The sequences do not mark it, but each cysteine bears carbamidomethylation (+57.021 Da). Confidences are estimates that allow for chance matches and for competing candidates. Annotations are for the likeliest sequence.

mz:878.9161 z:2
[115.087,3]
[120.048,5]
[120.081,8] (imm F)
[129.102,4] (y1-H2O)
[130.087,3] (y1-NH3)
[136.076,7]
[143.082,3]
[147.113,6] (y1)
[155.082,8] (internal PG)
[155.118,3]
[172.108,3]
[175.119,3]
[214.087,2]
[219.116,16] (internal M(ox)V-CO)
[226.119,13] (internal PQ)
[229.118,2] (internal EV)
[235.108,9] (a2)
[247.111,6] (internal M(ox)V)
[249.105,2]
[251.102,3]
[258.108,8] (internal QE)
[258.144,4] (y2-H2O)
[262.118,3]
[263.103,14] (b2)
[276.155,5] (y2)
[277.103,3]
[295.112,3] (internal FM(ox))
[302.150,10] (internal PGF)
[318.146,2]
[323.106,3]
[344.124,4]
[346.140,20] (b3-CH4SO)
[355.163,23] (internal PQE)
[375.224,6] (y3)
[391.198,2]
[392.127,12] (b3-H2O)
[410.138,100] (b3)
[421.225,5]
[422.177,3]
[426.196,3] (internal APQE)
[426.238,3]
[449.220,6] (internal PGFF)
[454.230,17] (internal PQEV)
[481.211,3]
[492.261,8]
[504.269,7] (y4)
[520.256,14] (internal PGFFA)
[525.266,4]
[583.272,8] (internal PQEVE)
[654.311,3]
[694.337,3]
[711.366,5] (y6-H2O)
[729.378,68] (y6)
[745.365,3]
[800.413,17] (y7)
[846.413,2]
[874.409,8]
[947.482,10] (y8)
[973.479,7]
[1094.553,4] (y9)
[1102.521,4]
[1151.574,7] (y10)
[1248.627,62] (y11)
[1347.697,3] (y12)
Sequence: DFM(ox)VPGFFAPQEVEK - near certain
PTMs: oxidation on M3
Elemental formula: C82H117N17O24S
Share of listed intensity explained: 83%
Neutral mass: 1755.818 Da
Residues the ladder does not order: D1-F2, P10-Q11

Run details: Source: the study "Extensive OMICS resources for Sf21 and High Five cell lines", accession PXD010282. Organisms in this study: Spodoptera frugiperda and Trichoplusia ni. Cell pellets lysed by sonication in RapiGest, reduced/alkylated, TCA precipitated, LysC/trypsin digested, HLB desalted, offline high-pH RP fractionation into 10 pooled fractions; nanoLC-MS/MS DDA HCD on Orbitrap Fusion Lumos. Experimental condition: strain: Sf21; material: cells; extract: tryptic peptides, high pH reversed-phase prefractionated; method: MaxQuant Andromeda peak list, HCD FTMS. Proteins were subjected to digestion with trypsin. These are deconvoluted peaks, so an ion of higher charge, the precursor included, can appear at its 1+ m/z.